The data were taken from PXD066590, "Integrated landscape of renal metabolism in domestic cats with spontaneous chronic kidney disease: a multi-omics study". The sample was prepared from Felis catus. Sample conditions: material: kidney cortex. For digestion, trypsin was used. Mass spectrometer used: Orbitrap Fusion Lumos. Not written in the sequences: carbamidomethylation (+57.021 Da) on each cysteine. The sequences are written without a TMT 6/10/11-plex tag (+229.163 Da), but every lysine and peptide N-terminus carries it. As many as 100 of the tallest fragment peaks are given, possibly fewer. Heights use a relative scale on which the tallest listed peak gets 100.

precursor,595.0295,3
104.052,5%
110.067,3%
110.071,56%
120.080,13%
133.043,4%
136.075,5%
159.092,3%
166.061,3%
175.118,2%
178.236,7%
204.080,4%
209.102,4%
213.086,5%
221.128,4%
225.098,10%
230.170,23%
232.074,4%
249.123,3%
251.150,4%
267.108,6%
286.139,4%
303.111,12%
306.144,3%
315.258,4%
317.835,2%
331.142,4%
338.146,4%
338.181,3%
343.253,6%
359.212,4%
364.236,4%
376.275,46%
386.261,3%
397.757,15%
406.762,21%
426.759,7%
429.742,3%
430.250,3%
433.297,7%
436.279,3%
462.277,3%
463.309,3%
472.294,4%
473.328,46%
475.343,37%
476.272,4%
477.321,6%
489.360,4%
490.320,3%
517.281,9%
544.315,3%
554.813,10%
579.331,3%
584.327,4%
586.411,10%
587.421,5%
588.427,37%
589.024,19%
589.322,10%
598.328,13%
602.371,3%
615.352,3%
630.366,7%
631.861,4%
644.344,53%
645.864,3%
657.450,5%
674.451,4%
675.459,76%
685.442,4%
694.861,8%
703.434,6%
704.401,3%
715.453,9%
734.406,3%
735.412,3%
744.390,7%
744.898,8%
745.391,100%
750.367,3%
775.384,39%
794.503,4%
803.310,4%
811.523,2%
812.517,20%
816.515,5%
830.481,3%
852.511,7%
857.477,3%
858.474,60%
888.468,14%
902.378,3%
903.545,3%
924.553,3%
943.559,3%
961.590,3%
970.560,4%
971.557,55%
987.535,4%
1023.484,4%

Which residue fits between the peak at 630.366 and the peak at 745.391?
Delta = 115.025; match: aspartate (D) (residue mass 115.027).

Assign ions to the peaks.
[(376.275, "y1 +K"), (475.343, "y2 +V"), (588.427, "y3 +I"), (675.459, "y4 +S"), (812.517, "y5 +H"), (406.762, "y5++"), (463.309, "y6++ +L"), (359.212, "b1 +E"), (430.250, "b2 +A"), (517.281, "b3 +S"), (630.366, "b4 +I"), (745.391, "b5 +D"), (858.474, "b6 +I"), (971.557, "b7 +L"), (554.813, "b8++ +H"), (598.328, "b9++ +S"), (704.401, "b11++ +IV"), (657.450, "y4-H2O"), (794.503, "y5-H2O"), (397.757, "y5-H2O++"), (589.322, "b9-H2O++"), (645.864, "b10-H2O++"), (602.371, "a4"), (830.481, "a6"), (943.559, "a7"), (589.024, "p-H2O+++"), (225.098, "internal-HS"), (251.150, "internal-LH"), (338.181, "internal-LHS"), (364.236, "internal-ILH"), (110.071, "Imm-H"), (230.170, "intact tag")]

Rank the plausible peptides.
{"EASIDILHSIVK": 0.99}

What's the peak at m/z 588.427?
That's y3 at m/z 588.427, in other words the last 3 residues (IVK), charge 1+.

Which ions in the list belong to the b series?
b1, b2, b3, b4, b5, b6, b7, b8, b9 and b11.